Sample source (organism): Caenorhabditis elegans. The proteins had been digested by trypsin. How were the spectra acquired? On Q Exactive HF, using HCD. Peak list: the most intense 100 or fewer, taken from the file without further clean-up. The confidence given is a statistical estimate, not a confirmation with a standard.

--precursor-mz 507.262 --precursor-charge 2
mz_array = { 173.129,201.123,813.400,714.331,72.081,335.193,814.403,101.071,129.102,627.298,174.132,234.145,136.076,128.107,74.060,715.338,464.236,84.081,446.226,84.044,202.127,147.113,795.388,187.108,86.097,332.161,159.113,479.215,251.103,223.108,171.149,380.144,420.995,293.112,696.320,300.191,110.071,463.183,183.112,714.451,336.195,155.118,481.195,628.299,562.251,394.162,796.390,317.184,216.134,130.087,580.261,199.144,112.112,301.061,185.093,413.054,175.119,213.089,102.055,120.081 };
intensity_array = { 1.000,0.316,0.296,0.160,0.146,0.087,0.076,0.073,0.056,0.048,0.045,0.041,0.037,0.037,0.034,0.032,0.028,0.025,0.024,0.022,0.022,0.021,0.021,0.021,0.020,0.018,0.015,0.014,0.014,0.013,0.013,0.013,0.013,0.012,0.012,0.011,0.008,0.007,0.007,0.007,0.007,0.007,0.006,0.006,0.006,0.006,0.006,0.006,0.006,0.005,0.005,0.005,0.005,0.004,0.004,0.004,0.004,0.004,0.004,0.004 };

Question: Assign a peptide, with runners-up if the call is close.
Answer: {"TVVSYETSK": 0.99}

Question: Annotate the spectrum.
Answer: 147.113 y1+ +K; 234.145 y2+ +S; 335.193 y3+ +T; 464.236 y4+ +E; 627.298 y5+ +Y; 714.331 y6+ +S; 813.400 y7+ +V; 201.123 b2+ +TV; 300.191 b3+ +V; 129.102 y1-H2O+; 130.087 y1-NH3+; 216.134 y2-H2O+; 317.184 y3-H2O+; 446.226 y4-H2O+; 696.320 y6-H2O+; 795.388 y7-H2O+; 183.112 b2-H2O+; 74.060 a1+; 173.129 a2+; 159.113 internal VS-CO; 171.149 internal VV-CO; 187.108 internal VS; 199.144 internal VV; 223.108 internal SY-CO; 251.103 internal SY; 293.112 internal YE; 380.144 internal SYE; 394.162 internal YET; 479.215 internal VSYE; 481.195 internal SYET; 72.081 immonium V; 84.044 immonium E-H2O; 84.081 immonium K-NH3; 102.055 immonium E; 136.076 immonium Y; 174.132 a2+ iso1; 202.127 b2+ iso1; 336.195 y3+ iso1; 628.299 y5+ iso1; 715.338 y6+ iso1; 796.390 y7-H2O+ iso1; 814.403 y7+ iso1

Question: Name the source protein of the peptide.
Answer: F-ATPase gamma subunit (CELE_Y69A2AR.18, Q95XJ0), residues 194 to 202.

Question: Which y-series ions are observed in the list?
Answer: y1, y2, y3, y4, y5, y6 and y7.

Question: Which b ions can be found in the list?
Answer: b2 and b3.

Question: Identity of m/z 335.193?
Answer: The ion observed at m/z 335.193 is y3+. It represents the last 3 residues (TSK), charge 1+.